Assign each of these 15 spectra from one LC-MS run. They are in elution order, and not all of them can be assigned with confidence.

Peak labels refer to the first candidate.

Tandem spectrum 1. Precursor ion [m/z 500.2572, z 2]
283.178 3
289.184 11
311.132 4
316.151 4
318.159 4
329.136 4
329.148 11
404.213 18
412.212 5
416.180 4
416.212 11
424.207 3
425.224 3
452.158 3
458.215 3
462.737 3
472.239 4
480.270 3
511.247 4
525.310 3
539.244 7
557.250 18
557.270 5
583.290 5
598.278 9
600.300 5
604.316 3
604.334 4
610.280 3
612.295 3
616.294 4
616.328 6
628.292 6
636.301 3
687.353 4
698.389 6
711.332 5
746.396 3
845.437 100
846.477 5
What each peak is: {"289.184": "y3+", "404.213": "y4+", "711.332": "b6+", "600.300": "y6-NH3+"}
Suggested sequence: [Carbamidomethyl]-VPENVDAAK
How sure: 0.35
Next best: nothing close
Measured neutral mass: 998.500 Da

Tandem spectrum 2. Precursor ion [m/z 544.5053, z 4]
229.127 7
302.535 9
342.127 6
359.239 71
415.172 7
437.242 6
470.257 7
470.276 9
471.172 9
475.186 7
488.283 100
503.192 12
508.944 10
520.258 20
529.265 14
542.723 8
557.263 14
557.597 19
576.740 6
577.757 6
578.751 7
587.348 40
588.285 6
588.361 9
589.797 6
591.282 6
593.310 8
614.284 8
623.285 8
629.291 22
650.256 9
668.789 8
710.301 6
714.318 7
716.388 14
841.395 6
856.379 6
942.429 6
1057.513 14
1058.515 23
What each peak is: {"359.239": "y3+", "488.283": "y4+", "587.348": "y5+", "716.388": "y6+", "1057.513": "y9+", "529.265": "y9++", "593.310": "y10++", "229.127": "y2-NH3+", "470.276": "y4-H2O+", "520.258": "y9-H2O++", "342.127": "internal PED", "471.172": "internal PEDE"}
Suggested sequence: [Carbamidomethyl]-ALDMSYDHKPEDEVELAR
How sure: 0.30
Next best: nothing close
Measured neutral mass: 2173.992 Da

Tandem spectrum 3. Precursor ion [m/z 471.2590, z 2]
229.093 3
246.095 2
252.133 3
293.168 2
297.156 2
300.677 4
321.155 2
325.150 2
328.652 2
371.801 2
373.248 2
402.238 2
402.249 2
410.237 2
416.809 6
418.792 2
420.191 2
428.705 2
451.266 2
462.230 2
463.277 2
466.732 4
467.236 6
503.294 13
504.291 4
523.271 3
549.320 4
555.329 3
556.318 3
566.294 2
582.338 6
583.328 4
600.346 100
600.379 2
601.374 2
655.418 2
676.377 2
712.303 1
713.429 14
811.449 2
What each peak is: {"402.249": "y3+", "503.294": "y4+", "600.346": "y5+", "300.677": "y5++", "713.429": "y6+", "229.093": "b2+", "582.338": "y5-H2O+", "325.150": "b3-NH3+"}
Suggested sequence: [Carbamidomethyl]-GNIPTLNR
How sure: 0.70
Next best: nothing close
Measured neutral mass: 940.503 Da

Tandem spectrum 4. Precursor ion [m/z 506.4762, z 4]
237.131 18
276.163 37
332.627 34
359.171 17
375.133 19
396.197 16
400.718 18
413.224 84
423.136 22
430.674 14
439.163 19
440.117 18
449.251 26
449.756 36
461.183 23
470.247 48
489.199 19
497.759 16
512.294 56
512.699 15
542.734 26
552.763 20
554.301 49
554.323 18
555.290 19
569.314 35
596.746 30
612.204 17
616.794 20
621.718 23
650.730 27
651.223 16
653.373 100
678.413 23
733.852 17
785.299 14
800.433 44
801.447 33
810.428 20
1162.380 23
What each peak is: {"276.163": "y2+", "470.247": "y3+", "569.314": "y4+", "552.763": "y8++", "616.794": "y10++", "733.852": "y12++", "237.131": "b2+"}
Suggested sequence: VHC[Carbamidomethyl]C[Carbamidomethyl]PHGAFC[Carbamidomethyl]DLVH[Carbamidomethyl]TR
How sure: 0.20
Next best: VHC[Carbamidomethyl]C[Carbamidomethyl]PHGAFC[Carbamidomethyl]D[Carbamidomethyl]LVHTR, 0.15
Measured neutral mass: 2021.876 Da

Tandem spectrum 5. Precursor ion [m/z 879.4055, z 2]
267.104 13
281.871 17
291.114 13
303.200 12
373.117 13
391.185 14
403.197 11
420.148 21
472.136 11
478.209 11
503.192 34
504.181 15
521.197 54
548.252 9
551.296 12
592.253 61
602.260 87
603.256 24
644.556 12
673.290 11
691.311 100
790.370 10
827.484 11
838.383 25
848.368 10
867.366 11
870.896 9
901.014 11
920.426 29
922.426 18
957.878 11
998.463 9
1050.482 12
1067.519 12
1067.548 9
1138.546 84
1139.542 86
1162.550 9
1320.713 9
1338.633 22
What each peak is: {"391.185": "y3+", "478.209": "y4+", "592.253": "y5+", "920.426": "y8+", "1067.519": "y9+", "1138.546": "y10+", "1338.633": "y12+", "420.148": "b3+", "521.197": "b4+", "691.311": "b6+", "838.383": "b7+", "1050.482": "y9-NH3+", "503.192": "b4-H2O+", "602.260": "b5-H2O+", "673.290": "b6-H2O+", "291.114": "a2+", "870.896": "p-NH3++", "1139.542": "y10+ M+1"}
Suggested sequence: [Carbamidomethyl]-TC[Carbamidomethyl]TTVAFTQVNSEDK
How sure: 0.75
Next best: nothing close
Measured neutral mass: 1756.796 Da

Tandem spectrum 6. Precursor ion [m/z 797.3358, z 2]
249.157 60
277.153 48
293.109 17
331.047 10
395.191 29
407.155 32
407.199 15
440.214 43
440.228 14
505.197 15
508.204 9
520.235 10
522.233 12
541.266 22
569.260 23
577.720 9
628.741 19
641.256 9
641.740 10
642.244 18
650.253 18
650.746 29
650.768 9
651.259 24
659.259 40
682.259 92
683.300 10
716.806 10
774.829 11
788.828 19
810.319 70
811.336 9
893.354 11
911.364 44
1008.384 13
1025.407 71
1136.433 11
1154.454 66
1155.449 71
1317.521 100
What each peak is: {"522.233": "y3+", "682.259": "y4+", "810.319": "y5+", "911.364": "y6+", "1025.407": "y7+", "1154.454": "y8+", "577.720": "y8++", "1317.521": "y9+", "659.259": "y9++", "277.153": "b2+", "440.214": "b3+", "569.260": "b4+", "683.300": "b5+", "505.197": "y3-NH3+", "893.354": "y6-H2O+", "1008.384": "y7-NH3+", "1136.433": "y8-H2O+", "650.253": "y9-H2O++", "650.746": "y9-NH3++", "249.157": "a2+", "541.266": "a4+", "788.828": "p-NH3++", "407.155": "internal YEN", "508.204": "internal YENT", "520.235": "internal LYEN", "1155.449": "y8+ M+1"}
Suggested sequence: YLYENTQC[Carbamidomethyl]W[Dioxidation]ER
How sure: 0.85
Next best: nothing close
Formula: C69H96N18O24S | Measured neutral mass: 1592.657 Da | Order taken from the database: Y1-L2, W9-R11

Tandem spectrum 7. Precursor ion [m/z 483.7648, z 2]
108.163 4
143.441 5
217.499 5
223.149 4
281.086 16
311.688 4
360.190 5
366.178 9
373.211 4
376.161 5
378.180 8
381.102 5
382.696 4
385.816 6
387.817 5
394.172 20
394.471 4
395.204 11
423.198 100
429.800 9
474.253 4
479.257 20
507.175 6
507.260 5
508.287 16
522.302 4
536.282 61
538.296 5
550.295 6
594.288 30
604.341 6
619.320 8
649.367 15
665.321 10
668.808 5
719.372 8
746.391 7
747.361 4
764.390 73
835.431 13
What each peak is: {"423.198": "b3+", "536.282": "b4+", "649.367": "b5+", "764.390": "b6+", "382.696": "b6++", "835.431": "b7+", "746.391": "b6-H2O+", "395.204": "a3+", "508.287": "a4+", "366.178": "internal DHI", "479.257": "internal DHIL"}
Suggested sequence: [Carbamidomethyl]-IDHILDAL
How sure: 0.55
Next best: IDH[Carbamidomethyl]ILDAL, 0.05
Measured neutral mass: 965.515 Da

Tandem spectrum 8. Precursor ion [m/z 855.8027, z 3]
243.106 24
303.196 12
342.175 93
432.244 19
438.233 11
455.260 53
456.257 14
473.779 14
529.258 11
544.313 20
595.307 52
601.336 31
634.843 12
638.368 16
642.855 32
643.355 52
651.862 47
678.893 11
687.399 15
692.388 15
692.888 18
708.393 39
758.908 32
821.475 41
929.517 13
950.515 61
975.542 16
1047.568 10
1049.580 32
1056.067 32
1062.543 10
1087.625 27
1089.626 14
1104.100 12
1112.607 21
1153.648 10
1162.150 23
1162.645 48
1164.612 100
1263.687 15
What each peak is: {"432.244": "y4+", "595.307": "y5+", "708.393": "y6+", "821.475": "y7+", "950.515": "y8+", "1049.580": "y9+", "1164.612": "y10+", "1263.687": "y11+", "1056.067": "y19++", "1112.607": "y20++", "1162.150": "y21++", "243.106": "b2+", "342.175": "b3+", "455.260": "b4+", "1087.625": "b10+", "544.313": "b10++", "601.336": "b11++", "651.862": "b12++", "758.908": "b14++", "929.517": "b17++", "1047.568": "y19-NH3++", "1104.100": "y20-NH3++", "1153.648": "y21-NH3++", "438.233": "b4-NH3+", "642.855": "b12-H2O++", "643.355": "b12-NH3++", "692.388": "b13-H2O++", "692.888": "b13-NH3++", "1162.645": "y21++ M+1"}
Suggested sequence: [Carbamidomethyl]-GQVLPAHTLLNTVDVELIYEGVK
How sure: 0.45
Next best: nothing close
Measured neutral mass: 2564.386 Da

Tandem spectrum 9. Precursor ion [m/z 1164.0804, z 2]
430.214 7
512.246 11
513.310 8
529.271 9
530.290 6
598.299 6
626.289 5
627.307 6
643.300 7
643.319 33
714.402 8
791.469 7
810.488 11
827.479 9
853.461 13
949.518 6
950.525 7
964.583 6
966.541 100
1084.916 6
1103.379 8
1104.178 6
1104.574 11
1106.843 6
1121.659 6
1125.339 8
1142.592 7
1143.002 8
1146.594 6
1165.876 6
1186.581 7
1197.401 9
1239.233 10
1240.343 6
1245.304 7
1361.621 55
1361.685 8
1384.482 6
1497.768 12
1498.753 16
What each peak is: {"1361.621": "y11+", "430.214": "b4+", "529.271": "b5+", "643.319": "b6+", "853.461": "b8+", "966.541": "b9+", "626.289": "b6-NH3+", "949.518": "b9-NH3+", "950.525": "b9-NH3+ M+1"}
Suggested sequence: [Carbamidomethyl]-GPAFVNPLIPESPEEEELFR
How sure: 0.30
Next best: nothing close
Measured neutral mass: 2326.146 Da

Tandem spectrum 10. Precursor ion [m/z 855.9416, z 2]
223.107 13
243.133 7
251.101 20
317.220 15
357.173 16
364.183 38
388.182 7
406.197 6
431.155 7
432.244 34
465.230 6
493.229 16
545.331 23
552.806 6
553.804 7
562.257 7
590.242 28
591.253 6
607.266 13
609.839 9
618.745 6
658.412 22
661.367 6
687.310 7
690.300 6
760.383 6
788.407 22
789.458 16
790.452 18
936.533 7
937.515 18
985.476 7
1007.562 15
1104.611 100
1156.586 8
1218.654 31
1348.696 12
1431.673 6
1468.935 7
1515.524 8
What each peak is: {"317.220": "y2+", "432.244": "y3+", "545.331": "y4+", "658.412": "y5+", "789.458": "y6+", "936.533": "y7+", "1007.562": "y8+", "1104.611": "y9+", "552.806": "y9++", "1218.654": "y10+", "609.839": "y10++", "251.101": "b2+", "364.183": "b3+", "493.229": "b4+", "607.266": "b5+", "590.242": "b5-NH3+", "687.310": "b6-NH3+", "223.107": "a2+", "465.230": "a4+", "243.133": "internal LE", "406.197": "internal YLE"}
Suggested sequence: SYLENPAFMLLDLK[Carbamidomethyl]
How sure: 0.35
Next best: SYLENPAFMLLD[Carbamidomethyl]LK, 0.15
Measured neutral mass: 1709.869 Da

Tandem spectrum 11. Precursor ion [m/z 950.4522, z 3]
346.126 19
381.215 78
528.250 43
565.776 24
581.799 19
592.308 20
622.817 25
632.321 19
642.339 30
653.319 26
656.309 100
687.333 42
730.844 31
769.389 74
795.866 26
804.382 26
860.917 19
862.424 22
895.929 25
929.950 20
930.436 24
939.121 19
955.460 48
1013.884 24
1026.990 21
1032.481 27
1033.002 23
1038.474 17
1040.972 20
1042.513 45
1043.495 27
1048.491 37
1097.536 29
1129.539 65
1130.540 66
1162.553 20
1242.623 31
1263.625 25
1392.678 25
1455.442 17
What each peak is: {"381.215": "y3+", "528.250": "y4+", "656.309": "y5+", "769.389": "y6+", "955.460": "y7+", "1042.513": "y8+", "1129.539": "y9+", "1242.623": "y10+", "642.339": "b5+", "1048.491": "b9+", "804.382": "b14++", "860.917": "b15++", "1040.972": "b18++", "1097.536": "b19++", "592.308": "y5-CH4SO+", "622.817": "b11-H2O++", "687.333": "b12-H2O++", "730.844": "b13-H2O++", "795.866": "b14-NH3++", "895.929": "b16-NH3++", "1032.481": "b18-NH3++", "346.126": "internal ESE", "1130.540": "y9+ M+1"}
Suggested sequence: [Carbamidomethyl]-KIDLDSDGFLTESELSSWIQM[Oxidation]SFK
How sure: 0.25
Next best: nothing close
Measured neutral mass: 2848.335 Da

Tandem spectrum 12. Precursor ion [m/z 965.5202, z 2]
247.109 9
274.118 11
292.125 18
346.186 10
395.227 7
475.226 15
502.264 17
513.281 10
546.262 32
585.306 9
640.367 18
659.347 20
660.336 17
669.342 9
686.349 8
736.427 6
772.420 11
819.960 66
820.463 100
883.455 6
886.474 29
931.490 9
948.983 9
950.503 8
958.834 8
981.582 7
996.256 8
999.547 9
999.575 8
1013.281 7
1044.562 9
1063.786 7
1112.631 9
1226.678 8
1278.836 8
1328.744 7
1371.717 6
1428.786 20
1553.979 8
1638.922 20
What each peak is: {"346.186": "y3+", "475.226": "y4+", "546.262": "y5+", "659.347": "y6+", "772.420": "y7+", "886.474": "y8+", "999.547": "y9+", "1112.631": "y10+", "1226.678": "y11+", "1428.786": "y13+", "1638.922": "y15+", "819.960": "y15++", "292.125": "b2+", "502.264": "b4+", "931.490": "b8+", "1044.562": "b9+", "274.118": "b2-H2O+", "585.306": "b5-H2O+", "686.349": "b6-H2O+", "640.367": "internal PLTTNL", "820.463": "y15++ M+1"}
Suggested sequence: [Carbamidomethyl]-FSPLTTNLINLLAENGR
How sure: 0.70
Next best: nothing close
Measured neutral mass: 1929.026 Da

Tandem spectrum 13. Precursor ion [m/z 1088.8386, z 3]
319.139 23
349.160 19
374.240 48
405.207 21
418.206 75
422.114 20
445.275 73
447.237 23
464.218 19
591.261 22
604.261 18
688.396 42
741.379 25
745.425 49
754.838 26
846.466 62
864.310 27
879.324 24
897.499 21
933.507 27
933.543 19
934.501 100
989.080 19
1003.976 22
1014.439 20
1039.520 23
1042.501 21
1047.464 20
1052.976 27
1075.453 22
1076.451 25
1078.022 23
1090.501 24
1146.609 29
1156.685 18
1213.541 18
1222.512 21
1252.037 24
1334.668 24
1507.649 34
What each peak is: {"374.240": "y4+", "445.275": "y5+", "688.396": "y8+", "745.425": "y9+", "846.466": "y10+", "933.507": "y11+", "1334.668": "y14+", "741.379": "y15++", "319.139": "b2+", "418.206": "b3+", "604.261": "b5+", "879.324": "b7+", "1075.453": "b9+", "1222.512": "b10+", "1507.649": "b13+", "1076.451": "b9+ M+1"}
Suggested sequence: [Carbamidomethyl]-FNVGEDC[Carbamidomethyl]PVFDGLFEFC[Carbamidomethyl]QLSTGGSVAGAVK
How sure: 0.75
Next best: nothing close
Measured neutral mass: 3263.494 Da

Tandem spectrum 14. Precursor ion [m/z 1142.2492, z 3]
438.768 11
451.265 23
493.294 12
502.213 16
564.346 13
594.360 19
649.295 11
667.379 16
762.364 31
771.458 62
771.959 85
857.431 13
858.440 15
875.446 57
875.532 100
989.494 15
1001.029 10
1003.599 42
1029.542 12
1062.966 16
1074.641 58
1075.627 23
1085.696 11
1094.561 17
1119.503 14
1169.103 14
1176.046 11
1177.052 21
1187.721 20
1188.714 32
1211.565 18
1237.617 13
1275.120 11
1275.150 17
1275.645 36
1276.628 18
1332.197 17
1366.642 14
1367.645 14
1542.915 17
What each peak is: {"451.265": "y3+", "564.346": "y4+", "875.532": "y7+", "1003.599": "y8+", "1074.641": "y9+", "1187.721": "y10+", "594.360": "y10++", "771.458": "y14++", "1001.029": "y19++", "1029.542": "y20++", "1275.150": "y24++", "502.213": "b5+", "649.295": "b6+", "762.364": "b7+", "875.446": "b8+", "989.494": "b9+", "1237.617": "b11+", "1366.642": "b12+", "493.294": "y8-H2O++", "857.431": "b8-H2O+", "771.959": "y14++ M+1", "858.440": "b8-H2O+ M+1", "1188.714": "y10+ M+1", "1275.645": "y24++ M+1", "1367.645": "b12+ M+1"}
Suggested sequence: EEGVSFLINTFEGGGC[Carbamidomethyl]GQPSGILAQPTLLYLR at M+1
How sure: 0.60
Next best: EEGVSFLIN[Deamidated]TFEGGGC[Carbamidomethyl]GQPSGILAQPTLLYLR, 0.10
Measured neutral mass: 3423.726 Da (M+1 peak)

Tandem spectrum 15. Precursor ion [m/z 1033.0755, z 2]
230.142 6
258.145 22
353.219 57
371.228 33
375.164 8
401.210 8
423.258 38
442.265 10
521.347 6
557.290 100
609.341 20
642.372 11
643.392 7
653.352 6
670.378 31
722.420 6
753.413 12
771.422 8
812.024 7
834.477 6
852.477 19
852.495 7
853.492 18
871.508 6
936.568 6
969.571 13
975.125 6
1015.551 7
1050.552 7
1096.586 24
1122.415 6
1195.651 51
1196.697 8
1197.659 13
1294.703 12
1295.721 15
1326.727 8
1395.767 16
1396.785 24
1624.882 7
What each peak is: {"423.258": "y3+", "609.341": "y4+", "722.420": "y5+", "936.568": "y7+", "1096.586": "y8+", "1195.651": "y9+", "1294.703": "y10+", "1395.767": "y11+", "258.145": "b2+", "371.228": "b3+", "442.265": "b4+", "557.290": "b5+", "670.378": "b6+", "771.422": "b7+", "969.571": "b9+", "353.219": "b3-H2O+", "753.413": "b7-H2O+", "852.477": "b8-H2O+", "1624.882": "b14-H2O+"}
Suggested sequence: [Carbamidomethyl]-VTLADITVVC[Carbamidomethyl]TLLWLYK
How sure: 0.75
Next best: nothing close
Measured neutral mass: 2064.136 Da

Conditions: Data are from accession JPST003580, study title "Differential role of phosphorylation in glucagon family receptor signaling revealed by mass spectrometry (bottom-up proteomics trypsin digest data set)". Organism(s): Homo sapiens. Sample conditions: strain: FreeStyle 293-F; material: cells; treatment: GIP (1-42); dose: 1 µM; time: 10 min. Proteins were subjected to digestion with trypsin.